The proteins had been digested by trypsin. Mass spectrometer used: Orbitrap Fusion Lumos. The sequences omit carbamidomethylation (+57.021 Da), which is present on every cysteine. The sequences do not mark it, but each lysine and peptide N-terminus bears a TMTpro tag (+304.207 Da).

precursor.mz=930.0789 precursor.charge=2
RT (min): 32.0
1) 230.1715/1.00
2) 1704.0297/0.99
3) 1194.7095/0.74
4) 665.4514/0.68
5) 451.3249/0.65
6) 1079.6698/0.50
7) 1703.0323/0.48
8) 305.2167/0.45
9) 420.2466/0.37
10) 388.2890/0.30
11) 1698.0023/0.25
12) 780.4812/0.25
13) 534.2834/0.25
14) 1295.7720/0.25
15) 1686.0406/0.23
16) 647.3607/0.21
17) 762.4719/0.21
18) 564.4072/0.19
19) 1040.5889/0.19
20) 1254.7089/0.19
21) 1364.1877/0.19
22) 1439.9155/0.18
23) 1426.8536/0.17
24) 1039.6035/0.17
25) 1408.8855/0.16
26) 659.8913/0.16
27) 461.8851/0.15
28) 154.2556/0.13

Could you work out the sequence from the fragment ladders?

The 2+ precursor ion, m/z 930.0789, has neutral mass 1858.143 Da.

The y-ion series, read from the C-terminus, with a start of 19.018 (water plus a proton):
y1 451.3249: +432.3071 = K(+304.21)
y2 564.4072: +113.0823 = L/I
y3 665.4514: +101.0442 = T
y4 780.4812: +115.0298 = D
y ion 1439.9155: +659.4343 = an unresolved gap
The last y ion falls 419.24 short of MH+, which corresponds to D with the terminal +304.21

The b series goes from the N-terminus, and its starting value is a proton (1.007):
b1 420.2466: +419.2393 = D with the terminal +304.21
b2 534.2834: +114.0368 = N
b3 647.3607: +113.0773 = L/I
b4 1079.6698: +432.3091 = K(+304.21)
b5 1194.7095: +115.0397 = D
Subtracting water and the last b ion from MH+: 646.43 = an unresolved gap

Peptide match DNLKDTLK; calc. mass 1858.135 Da. Telling L from I takes more than these masses.

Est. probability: 0.99
Peak identities: tag ion at 305.22; b1 at 420.25; y1 at 451.32; b2 at 534.28; y2 at 564.41; b3 at 647.36; y3 at 665.45; y4-H2O at 762.47; y4 at 780.48; b4 at 1079.67; b5 at 1194.71; y7 at 1439.92